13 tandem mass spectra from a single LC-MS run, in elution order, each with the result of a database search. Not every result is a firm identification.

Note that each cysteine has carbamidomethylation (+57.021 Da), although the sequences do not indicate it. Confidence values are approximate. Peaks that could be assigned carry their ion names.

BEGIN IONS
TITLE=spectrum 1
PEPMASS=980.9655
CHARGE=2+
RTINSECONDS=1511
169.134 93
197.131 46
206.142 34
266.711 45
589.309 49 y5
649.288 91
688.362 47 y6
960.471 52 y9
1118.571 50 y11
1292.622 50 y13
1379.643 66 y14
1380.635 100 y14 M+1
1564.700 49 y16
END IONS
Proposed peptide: AEPVGQSSSSAGTNVQQSAR 0.90

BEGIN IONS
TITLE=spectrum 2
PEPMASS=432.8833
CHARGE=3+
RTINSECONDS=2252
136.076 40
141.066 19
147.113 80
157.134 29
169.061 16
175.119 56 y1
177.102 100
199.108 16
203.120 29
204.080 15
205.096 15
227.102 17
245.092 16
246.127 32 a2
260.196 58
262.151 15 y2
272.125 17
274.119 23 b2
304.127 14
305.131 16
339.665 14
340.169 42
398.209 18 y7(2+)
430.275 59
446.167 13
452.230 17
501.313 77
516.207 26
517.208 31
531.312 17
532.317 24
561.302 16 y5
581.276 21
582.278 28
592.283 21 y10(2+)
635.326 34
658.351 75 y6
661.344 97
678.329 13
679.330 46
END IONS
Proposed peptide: LCIDHPEAVSR 0.99

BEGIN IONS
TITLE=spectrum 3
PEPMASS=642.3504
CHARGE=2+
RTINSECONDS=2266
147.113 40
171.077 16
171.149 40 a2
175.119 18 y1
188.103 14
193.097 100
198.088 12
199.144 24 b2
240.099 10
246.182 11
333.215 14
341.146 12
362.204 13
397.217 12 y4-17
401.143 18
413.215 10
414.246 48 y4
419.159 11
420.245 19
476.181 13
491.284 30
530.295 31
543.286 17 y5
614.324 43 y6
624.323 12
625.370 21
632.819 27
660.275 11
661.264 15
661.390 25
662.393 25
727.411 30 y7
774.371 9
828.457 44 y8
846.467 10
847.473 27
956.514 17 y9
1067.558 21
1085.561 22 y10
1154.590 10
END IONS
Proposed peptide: VVEQTLAEPAAR 0.99

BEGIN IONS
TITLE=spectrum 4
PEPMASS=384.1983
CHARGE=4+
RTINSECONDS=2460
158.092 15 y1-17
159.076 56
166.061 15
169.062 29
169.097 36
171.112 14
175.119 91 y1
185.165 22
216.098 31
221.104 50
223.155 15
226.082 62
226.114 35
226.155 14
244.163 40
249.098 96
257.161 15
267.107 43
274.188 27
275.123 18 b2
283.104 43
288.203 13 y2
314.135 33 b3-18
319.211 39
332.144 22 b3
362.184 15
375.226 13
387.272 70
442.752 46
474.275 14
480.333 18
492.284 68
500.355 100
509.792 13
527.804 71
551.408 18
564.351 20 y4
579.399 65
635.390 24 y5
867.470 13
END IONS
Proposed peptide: HHGFPEGHAYILR 0.99

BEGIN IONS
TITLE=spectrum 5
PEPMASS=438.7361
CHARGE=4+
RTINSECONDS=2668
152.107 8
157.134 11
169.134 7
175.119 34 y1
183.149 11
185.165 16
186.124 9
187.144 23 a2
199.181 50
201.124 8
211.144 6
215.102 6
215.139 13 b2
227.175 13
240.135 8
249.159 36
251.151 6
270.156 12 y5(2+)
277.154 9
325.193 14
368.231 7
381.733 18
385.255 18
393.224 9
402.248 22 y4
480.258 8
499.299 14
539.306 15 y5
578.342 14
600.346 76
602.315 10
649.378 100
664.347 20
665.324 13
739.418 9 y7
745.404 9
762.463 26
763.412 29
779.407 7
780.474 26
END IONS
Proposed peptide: LTPNKADCLSIHGVAR 0.90

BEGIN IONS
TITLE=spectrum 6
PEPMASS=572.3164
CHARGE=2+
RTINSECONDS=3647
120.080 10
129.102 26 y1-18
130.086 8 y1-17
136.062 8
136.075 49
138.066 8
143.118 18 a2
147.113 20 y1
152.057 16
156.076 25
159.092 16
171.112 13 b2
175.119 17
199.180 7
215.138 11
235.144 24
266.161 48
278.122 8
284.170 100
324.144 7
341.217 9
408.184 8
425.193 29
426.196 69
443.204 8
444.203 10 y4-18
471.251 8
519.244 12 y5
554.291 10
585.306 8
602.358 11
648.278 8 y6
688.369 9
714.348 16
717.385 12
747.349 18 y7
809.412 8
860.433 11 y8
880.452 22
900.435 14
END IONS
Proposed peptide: GIILVEGDAEK 0.99

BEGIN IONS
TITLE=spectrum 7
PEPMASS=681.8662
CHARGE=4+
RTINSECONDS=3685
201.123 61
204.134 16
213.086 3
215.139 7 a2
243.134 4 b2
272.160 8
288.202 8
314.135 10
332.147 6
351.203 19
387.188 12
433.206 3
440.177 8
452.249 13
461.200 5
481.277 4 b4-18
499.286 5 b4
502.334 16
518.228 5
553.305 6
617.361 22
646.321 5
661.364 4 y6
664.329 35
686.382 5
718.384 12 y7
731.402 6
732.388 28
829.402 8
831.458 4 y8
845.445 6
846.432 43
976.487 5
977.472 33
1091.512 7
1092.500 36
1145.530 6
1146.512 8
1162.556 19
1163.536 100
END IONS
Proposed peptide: ELKQPVLVENRPGANTM(ox)IGTQSVAR 0.60
Looks chimeric with: TVADMNNDTILR [z=2] - b2 201.123, b3 272.160, y2 288.202, b4 387.188, y4 502.334, b5 518.228, y5 617.361, y6 731.402, y7 845.445, y8 976.487, y9 1091.512, y10 1162.556

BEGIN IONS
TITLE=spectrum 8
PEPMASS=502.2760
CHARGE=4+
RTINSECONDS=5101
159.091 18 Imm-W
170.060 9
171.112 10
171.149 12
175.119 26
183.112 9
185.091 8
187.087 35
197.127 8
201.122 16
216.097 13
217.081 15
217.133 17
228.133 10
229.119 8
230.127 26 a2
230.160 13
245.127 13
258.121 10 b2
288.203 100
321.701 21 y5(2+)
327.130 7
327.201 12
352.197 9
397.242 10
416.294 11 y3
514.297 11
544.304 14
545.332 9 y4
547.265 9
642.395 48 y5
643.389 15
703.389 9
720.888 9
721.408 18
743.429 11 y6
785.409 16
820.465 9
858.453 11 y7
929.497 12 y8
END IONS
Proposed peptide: AWGVVGHLSAVADTPELRK 0.90

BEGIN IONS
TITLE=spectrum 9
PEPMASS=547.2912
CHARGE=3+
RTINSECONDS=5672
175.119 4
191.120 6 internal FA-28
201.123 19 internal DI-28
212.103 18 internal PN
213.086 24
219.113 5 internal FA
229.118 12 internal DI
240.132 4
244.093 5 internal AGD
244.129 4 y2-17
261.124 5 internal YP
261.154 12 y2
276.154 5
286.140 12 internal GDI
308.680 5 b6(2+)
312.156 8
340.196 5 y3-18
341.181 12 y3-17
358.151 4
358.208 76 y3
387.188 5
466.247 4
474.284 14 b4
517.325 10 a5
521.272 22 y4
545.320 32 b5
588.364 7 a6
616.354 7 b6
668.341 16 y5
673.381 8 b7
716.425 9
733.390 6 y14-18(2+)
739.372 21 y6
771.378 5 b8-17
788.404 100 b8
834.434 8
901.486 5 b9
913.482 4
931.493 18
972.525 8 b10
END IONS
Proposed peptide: RGIFAAGDIAFYPNK 0.99

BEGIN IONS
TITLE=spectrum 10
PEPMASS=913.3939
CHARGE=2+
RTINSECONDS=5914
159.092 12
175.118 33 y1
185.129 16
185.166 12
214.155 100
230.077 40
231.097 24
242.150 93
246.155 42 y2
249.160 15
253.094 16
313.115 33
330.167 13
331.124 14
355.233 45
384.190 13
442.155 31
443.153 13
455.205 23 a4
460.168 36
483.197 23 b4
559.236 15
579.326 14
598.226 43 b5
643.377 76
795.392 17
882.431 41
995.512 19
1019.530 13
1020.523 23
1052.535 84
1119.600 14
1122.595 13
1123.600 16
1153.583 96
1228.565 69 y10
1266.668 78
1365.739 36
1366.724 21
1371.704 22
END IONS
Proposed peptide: (pyro)-QAYHDPYFLSEMDAR 0.90

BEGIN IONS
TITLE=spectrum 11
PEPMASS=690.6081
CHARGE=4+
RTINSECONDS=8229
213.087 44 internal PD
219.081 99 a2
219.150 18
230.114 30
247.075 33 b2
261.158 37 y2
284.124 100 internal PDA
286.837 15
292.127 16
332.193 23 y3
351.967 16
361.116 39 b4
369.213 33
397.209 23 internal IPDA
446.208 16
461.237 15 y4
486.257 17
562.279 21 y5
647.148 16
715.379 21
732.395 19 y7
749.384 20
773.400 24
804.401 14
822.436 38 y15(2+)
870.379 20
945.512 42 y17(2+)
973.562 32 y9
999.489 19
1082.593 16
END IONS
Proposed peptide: DMGGIPDAIFVVDVGYHKIAVTEANK 0.90

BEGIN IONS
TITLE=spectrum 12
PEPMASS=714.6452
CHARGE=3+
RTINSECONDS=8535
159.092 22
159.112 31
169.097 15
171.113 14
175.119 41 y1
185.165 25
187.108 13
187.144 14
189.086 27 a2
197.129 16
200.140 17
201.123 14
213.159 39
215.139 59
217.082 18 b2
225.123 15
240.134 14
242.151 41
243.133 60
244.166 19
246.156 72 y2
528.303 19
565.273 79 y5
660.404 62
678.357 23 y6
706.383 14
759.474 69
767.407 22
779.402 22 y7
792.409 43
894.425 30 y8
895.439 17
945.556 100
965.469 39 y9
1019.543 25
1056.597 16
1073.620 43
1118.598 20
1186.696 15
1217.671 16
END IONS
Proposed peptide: SEDDDEMLEIADTLGFDAR 0.90

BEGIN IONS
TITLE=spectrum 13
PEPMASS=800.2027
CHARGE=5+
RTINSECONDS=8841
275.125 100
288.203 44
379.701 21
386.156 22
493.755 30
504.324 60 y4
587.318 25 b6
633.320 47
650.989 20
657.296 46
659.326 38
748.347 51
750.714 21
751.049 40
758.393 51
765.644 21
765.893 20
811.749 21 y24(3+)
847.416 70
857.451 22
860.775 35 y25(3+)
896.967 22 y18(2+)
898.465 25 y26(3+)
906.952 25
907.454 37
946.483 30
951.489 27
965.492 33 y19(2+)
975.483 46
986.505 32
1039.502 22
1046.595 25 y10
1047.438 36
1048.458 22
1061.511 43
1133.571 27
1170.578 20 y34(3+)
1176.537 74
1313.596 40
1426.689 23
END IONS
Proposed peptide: VAYGPVTEDDVSALFDAGFLHGGSHALSHGATAEIPFLK 0.60

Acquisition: The sample was obtained from Cupriavidus metallidurans CH34. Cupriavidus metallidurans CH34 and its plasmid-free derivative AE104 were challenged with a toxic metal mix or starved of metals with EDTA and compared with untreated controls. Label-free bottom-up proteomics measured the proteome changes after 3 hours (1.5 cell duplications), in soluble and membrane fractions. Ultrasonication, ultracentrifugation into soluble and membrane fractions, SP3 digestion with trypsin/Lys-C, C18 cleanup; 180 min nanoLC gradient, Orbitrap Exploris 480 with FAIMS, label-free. Conditions of this sample: medium: Tris-buffered mineral salt medium with sodium gluconate. The protease used was trypsin. These are HCD spectra acquired on Orbitrap Exploris 480.